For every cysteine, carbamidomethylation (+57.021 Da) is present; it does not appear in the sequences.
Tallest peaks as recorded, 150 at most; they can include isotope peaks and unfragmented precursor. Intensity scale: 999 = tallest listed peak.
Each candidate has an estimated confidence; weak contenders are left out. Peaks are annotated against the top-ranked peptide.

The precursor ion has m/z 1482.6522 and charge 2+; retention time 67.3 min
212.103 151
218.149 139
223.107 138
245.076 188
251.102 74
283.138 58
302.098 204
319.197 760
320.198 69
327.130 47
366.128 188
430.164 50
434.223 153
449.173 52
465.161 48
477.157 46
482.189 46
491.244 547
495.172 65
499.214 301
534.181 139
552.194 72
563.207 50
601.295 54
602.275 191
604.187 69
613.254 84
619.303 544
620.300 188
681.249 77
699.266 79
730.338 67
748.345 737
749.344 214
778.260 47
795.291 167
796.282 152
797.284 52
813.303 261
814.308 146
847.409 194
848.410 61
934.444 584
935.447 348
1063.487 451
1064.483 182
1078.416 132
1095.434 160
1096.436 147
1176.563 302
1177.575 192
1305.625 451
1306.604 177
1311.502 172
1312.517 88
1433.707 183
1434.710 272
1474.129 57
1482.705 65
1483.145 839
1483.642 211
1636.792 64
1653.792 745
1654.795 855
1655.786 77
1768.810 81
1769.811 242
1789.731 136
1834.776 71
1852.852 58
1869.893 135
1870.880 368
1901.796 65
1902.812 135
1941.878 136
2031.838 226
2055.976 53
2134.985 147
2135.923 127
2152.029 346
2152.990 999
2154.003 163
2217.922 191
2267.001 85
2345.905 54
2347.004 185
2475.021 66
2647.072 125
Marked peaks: 218.149 -> y2, 319.197 -> y3, 434.223 -> y4, 491.244 -> y5, 619.303 -> y6, 748.345 -> y7, 847.409 -> y8, 934.444 -> y9, 1063.487 -> y10, 1176.563 -> y11, 1305.625 -> y12, 1433.707 -> y13, 1653.792 -> y15, 1768.810 -> y16, 251.102 -> b2, 366.128 -> b3, 495.172 -> b4, 552.194 -> b5, 699.266 -> b6, 813.303 -> b7, 1095.434 -> b10, 1311.502 -> b12, 1901.796 -> b17, 601.295 -> y6-H2O, 602.275 -> y6-NH3, 730.338 -> y7-H2O, 1852.852 -> y17-NH3, 2134.985 -> y20-NH3, 477.157 -> b4-H2O, 534.181 -> b5-H2O, 681.249 -> b6-H2O, 795.291 -> b7-H2O, 796.282 -> b7-NH3, 1078.416 -> b10-NH3, 223.107 -> a2, 1474.129 -> prec-NH3++, 212.103 -> int. NP, 245.076 -> int. DE, 283.138 -> int. PNA, 302.098 -> int. DEG, 465.161 -> int. YDEG, 499.214 -> int. PNATD, 320.198 -> y3 iso1, 749.344 -> y7 iso1, 797.284 -> b7-NH3 iso1, 814.308 -> b7 iso1, 848.410 -> y8 iso1, 935.447 -> y9 iso1, 1064.483 -> y10 iso1, 1096.436 -> b10 iso1, 1177.575 -> y11 iso1, 1312.517 -> b12 iso1, 1434.710 -> y13 iso1, 1654.795 -> y15 iso1, 1655.786 -> y15 iso2, 1902.812 -> b17 iso1
Putative IDs:
- SYDEGFNPNATDGYKEIESVEQGDTAK (99%)
Theoretical neutral mass: 2963.2945 Da
Precursor error: -1.6 ppm
Order taken from the database: S1-Y2, P8-A10, G13-Y14, A26-K27

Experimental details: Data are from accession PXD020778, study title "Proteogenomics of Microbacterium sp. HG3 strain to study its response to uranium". The sample derives from Microbacterium sp. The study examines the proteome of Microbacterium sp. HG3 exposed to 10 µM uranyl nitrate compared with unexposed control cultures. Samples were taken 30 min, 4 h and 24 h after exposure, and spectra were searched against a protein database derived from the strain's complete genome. Experimental condition: strain: HG3. Protease for the digest: trypsin. MS/MS acquired on Q Exactive HF.